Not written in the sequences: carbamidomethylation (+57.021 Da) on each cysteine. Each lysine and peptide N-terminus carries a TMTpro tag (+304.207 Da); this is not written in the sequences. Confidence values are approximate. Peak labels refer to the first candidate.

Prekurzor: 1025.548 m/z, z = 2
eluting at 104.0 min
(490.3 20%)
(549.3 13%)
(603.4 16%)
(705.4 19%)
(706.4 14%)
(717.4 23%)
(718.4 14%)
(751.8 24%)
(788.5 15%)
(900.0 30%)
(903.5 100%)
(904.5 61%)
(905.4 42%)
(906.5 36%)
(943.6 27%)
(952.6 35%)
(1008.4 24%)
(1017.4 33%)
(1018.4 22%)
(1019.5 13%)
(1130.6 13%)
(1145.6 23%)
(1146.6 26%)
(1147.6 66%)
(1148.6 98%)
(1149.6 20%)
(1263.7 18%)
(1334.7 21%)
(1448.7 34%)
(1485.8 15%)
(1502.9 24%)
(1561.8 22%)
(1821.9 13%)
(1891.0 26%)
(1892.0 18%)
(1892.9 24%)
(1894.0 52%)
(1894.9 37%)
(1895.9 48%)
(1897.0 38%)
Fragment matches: 549.3 (y5+), 705.4 (y6+ +R), 905.4 (y8+ +SL), 1147.6 (y10+ +EI), 490.3 (b2+ +GQ), 603.4 (b3+ +L), 717.4 (b4+ +N), 788.5 (b5+ +A), 903.5 (b6+ +D), 1145.6 (b8+ +EI), 900.0 (b14++), 1130.6 (y10-NH3+), 1017.4 (precursor-NH3++), 904.5 (b6+ M+1)
Peptide call: GQLNADEISLRPAQSF
How sure: 99%
PTMs: only the fixed ones
Formula: C83[13C]7H145N23[15N]2O29
Calculated monoisotopic mass: 2049.0816 Da
Intensity explained: 39%
Bonds covered: 9 of 15
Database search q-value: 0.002
Protein: Eukaryotic translation initiation factor 4 gamma 2 (EIF4G2, P78344)
Residues: 465-480
Measured neutral mass: 2049.081 Da
Termini: one end was not made by the enzyme
Residues whose order the peaks leave open: G1-Q2, E7-I8, S9-L10, P12-Q14, S15-F16

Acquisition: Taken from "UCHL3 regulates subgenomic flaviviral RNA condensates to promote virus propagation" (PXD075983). The sample was obtained from Homo sapiens. Experimental condition: strain: HEK293; material: streptavidin pulldown of cell lysate; extract: biotinylated proteins (BASU proximity labelling, streptavidin enrichment); mixed conditions: ZIKV sfRNA-BoxB or control RNA motif, Zika virus or mock infection. Digestion of the proteins employed trypsin. Spectra were acquired by CID fragmentation; the instrument was Q Exactive HF. Fragment m/z values are accurate only to about 0.5.